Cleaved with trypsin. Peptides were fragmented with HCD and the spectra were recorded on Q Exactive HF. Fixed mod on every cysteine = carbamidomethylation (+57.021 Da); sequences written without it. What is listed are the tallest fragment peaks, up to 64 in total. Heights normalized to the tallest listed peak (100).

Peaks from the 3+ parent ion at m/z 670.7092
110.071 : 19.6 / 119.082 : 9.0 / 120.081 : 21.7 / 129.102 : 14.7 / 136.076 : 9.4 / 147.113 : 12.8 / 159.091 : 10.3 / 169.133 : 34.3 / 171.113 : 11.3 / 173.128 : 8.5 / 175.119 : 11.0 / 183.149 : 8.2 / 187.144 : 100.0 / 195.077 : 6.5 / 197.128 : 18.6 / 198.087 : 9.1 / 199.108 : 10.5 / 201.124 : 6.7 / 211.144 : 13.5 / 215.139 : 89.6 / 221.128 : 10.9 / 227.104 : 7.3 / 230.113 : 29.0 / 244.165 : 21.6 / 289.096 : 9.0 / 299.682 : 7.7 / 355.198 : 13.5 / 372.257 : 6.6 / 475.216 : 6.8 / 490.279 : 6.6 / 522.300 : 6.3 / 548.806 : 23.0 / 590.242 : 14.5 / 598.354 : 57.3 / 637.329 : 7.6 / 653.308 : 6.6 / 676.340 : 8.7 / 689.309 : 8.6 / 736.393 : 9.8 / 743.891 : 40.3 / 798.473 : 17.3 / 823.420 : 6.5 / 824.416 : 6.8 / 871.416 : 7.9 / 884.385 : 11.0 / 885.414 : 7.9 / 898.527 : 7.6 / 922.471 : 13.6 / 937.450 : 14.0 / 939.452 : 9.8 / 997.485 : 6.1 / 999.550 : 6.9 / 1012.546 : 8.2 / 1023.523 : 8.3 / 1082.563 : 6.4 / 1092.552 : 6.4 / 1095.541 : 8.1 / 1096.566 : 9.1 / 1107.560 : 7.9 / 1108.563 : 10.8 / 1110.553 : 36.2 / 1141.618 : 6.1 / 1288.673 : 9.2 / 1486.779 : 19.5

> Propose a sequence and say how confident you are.
TLLPVPTFEDVSIPEKPK
Confidence: 99%

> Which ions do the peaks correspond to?
* 120.081 = F immonium
* 129.102 = y1-H2O
* 147.113 = y1
* 171.113 = internal PT-CO
* 173.128 = internal SI-CO
* 183.149 = internal LP-CO
* 187.144 = a2
* 197.128 = b2-H2O
* 199.108 = internal PT
* 201.124 = internal SI
* 211.144 = internal LP
* 215.139 = b2
* 227.104 = internal PE
* 244.165 = y2
* 299.682 = y5(2+)
* 355.198 = internal PEK
* 372.257 = y3
* 475.216 = internal PTFE
* 590.242 = internal PTFED
* 598.354 = y5
* 689.309 = internal PTFEDV
* 743.891 = y13(2+)
* 798.473 = y7
* 1141.618 = y10
* 1288.673 = y11
* 1486.779 = y13

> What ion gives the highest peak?
The ion at m/z 187.144 is a2, corresponding to the first 2 residues (TL), charge 1+, minus CO.

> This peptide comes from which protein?
Large ribosomal subunit protein uL16m (MRPL16, Q3T0J3), residues 32 to 49.